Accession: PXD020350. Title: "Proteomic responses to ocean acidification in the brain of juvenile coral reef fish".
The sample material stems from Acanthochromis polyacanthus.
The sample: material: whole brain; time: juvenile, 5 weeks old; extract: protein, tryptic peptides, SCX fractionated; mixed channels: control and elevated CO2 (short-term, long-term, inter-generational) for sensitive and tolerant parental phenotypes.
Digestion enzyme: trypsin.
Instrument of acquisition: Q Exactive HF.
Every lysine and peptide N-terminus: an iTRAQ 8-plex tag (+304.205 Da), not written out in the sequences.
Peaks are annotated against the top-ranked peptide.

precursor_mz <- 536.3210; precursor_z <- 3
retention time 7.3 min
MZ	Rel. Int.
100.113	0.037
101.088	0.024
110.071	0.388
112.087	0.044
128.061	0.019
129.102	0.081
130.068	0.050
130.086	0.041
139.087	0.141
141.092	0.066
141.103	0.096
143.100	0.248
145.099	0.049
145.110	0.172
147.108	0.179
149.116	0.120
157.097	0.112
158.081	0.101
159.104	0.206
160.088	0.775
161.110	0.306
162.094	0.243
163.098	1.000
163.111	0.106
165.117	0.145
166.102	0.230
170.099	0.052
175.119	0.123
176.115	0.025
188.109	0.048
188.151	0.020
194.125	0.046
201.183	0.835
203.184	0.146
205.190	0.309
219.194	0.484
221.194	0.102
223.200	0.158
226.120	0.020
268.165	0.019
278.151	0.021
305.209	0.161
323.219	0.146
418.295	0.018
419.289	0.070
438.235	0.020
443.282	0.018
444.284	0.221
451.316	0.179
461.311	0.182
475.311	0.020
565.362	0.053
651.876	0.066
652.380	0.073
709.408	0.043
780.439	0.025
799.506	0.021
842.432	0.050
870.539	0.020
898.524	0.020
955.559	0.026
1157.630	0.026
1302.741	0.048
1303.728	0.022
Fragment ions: 112.087 is Imm-R-NH3, 305.209 is whole tag, 451.316 is y1, 461.311 is b1, 565.362 is y2, 652.380 is y3, 709.408 is y4, 780.439 is y5, 870.539 is a6, 898.524 is b6, 955.559 is b7
Possible identities: {"RPPTAAGSNK": 0.90}
PTMs: only the fixed ones
Formula: C55[13C]14H119N21[15N]2O20
Monoisotopic mass: 1605.9412 Da
Mass error: -0.0 ppm
Share of listed intensity explained: 9%
Cleavages seen: 6 of 9
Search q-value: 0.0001
Order not shown by the fragments: P2-A5